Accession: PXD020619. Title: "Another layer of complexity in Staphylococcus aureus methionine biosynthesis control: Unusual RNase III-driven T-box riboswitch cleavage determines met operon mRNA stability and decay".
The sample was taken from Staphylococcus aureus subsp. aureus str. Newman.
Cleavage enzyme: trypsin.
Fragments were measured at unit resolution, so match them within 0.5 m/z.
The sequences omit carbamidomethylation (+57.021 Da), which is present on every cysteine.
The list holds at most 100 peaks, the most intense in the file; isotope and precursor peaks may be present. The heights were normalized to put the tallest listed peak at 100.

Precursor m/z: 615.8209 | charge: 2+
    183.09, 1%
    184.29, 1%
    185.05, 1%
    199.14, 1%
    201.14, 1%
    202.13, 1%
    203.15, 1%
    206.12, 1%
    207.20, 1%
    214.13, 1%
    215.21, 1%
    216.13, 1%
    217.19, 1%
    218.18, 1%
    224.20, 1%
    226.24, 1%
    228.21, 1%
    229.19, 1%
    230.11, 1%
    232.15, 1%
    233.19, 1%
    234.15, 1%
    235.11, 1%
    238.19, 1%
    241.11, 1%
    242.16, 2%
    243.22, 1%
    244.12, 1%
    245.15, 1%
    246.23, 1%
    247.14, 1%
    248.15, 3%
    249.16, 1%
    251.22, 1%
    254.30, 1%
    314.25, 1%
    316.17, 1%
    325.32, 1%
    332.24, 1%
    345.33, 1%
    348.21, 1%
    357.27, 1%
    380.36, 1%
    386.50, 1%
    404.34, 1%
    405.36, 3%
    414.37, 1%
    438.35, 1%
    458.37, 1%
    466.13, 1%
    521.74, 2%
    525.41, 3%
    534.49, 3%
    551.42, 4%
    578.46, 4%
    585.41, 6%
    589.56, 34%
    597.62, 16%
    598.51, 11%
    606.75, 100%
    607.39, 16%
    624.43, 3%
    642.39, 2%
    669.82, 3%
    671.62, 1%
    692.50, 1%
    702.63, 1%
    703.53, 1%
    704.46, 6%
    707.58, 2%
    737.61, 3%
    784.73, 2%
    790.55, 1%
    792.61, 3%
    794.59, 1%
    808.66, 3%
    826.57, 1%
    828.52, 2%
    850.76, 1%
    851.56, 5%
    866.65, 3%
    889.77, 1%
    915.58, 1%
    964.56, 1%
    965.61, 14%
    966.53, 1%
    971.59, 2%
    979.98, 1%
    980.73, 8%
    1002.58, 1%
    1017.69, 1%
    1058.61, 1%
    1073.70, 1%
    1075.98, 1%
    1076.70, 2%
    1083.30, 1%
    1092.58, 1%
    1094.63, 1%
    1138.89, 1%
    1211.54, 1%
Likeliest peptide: EK[Label:13C(6)15N(2)]NFDALYSK[Label:13C(6)15N(2)]
Chance of being right: 0.99
Runners-up: nothing close
Modified residues: a heavy SILAC label on K2 and a heavy SILAC label on K10
Calculated monoisotopic mass: 1229.6263 Da
Error: +0.8 ppm
Explained intensity: 57%
Source protein: Glyoxalase family protein (NWMN_1416, A0A0H3K8N6)
Location: 80-89
Species: Staphylococcus aureus
Annotation:
mz,ion
248.15,b2-H2O
405.36,y3
551.42,y9(2+)
589.56,y5
606.75,prec-H2O(2+)
624.43,b5-H2O
642.39,b5
704.46,y6
808.66,b7-H2O
851.56,y7
965.61,y8
966.53,y8+i
1076.70,b9